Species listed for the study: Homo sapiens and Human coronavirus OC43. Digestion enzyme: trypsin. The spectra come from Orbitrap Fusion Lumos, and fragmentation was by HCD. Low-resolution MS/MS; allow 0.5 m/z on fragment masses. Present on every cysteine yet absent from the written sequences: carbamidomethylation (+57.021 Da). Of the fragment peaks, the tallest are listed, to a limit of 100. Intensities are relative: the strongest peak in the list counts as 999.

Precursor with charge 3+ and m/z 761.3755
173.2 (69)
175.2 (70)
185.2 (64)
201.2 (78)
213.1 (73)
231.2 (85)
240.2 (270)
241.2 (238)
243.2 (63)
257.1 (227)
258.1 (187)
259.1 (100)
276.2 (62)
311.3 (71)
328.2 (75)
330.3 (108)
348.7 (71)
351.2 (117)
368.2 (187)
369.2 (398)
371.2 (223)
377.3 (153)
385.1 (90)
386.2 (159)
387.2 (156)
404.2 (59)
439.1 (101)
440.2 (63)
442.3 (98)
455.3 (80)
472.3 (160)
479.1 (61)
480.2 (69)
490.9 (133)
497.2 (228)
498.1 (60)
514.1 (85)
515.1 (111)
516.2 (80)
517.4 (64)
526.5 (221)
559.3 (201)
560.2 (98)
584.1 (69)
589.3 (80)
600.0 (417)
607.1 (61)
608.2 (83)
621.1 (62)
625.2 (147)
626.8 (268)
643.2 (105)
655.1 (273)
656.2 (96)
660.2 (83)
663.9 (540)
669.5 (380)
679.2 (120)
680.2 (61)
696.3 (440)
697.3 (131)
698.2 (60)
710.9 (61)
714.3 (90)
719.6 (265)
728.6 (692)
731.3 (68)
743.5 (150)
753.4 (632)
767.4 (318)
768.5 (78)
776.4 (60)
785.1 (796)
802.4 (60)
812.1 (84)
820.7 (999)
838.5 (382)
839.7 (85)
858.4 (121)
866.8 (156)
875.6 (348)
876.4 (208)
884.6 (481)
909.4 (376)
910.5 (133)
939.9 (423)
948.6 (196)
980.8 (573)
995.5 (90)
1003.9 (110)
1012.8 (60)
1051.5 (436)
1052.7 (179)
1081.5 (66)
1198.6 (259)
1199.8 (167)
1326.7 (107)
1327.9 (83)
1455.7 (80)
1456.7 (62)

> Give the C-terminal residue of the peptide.
Arginine, i.e. R.

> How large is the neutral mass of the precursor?
Mass (neutral) 2281.105 Da, computed as (m/z − 1.00728) × 3.

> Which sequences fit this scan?
* EEQQQALEQFAAAAAHSTPVR, near certain

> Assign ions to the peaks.
mz,ion
820.7,y16 2+
785.1,y15 2+
728.6,y14 2+
663.9,y13 2+
884.6,y17 2+
696.3,y6
1051.5,y11
600.0,y12 2+
369.2,b3-H2O
838.5,y8
909.4,y9
875.6,y17-H2O 2+
767.4,y7
1198.6,y12
497.2,b4-H2O
257.1,y2-NH3
371.2,y3
526.5,y11 2+
559.3,y5
948.6,y18 2+
1052.7,y11 isotope
1199.8,y12 isotope
472.3,y4
625.2,b5-H2O
910.5,y9 isotope
490.9,y10 2+
351.2,y11 3+
515.1,b4
1326.7,y13
643.2,b5
560.2,y5 isotope
714.3,b6
455.3,y4-NH3 or y9 2+
1455.7,y14
768.5,y7 isotope
348.7,y6 2+
175.2,y1
1456.7,y14 isotope
1012.8,y19 2+

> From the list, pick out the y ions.
y1, y3, y4, y5, y6, y7, y8, y9, y10, y11, y12, y13, y14, y15, y16, y17, y18 and y19.

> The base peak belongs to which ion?
m/z 820.7 represents y16 2+, namely the last 16 residues (ALEQFAAAAAHSTPVR), charge 2+.

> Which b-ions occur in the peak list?
b4, b5 and b6.

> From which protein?
Band 4.1-like protein 3 (EPB41L3, Q9Y2J2, Homo sapiens), residues 39 to 59.